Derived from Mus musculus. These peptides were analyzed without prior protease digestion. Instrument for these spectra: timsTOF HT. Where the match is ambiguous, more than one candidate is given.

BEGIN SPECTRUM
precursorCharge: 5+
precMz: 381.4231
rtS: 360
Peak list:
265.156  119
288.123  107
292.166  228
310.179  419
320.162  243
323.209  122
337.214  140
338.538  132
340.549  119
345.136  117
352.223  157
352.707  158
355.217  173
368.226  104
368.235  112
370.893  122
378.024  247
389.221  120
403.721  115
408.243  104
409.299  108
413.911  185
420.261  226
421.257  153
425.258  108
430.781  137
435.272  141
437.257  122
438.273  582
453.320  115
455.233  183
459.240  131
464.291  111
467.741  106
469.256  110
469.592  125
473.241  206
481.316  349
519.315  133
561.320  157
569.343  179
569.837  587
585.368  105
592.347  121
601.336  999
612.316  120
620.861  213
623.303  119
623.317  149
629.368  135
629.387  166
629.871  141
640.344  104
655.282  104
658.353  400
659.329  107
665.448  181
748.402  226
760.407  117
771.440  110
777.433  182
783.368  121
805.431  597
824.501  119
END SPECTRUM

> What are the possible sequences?
QKKLGKKTGEGFYKYK [firm]

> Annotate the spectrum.
288.123,internal TGE
292.166,y2-H2O
310.179,y2
368.226,b3-NH3
378.024,parent-NH3⁵⁺
420.261,y3-H2O
438.273,y3
455.233,internal YKY
467.741,y7²⁺
469.256,y12³⁺
469.592,y12³⁺+i
481.316,b4-NH3
569.343,b11-H2O²⁺
569.837,b11-NH3²⁺
592.347,y15³⁺
601.336,y4
665.448,b6-H2O
748.402,y5
805.431,y6

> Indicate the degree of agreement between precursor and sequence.
From the calculated m/z, 381.4218, an error of +3.4 ppm follows.

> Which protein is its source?
Hydroxyacyl-coenzyme A dehydrogenase, mitochondrial (Hadh, Q61425), residues 299 to 314.

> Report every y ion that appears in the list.
y2, y3, y4, y5, y6, y7, y12 and y15.

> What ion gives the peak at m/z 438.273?
m/z 438.273 is y3: the last 3 residues (KYK), charge 1+.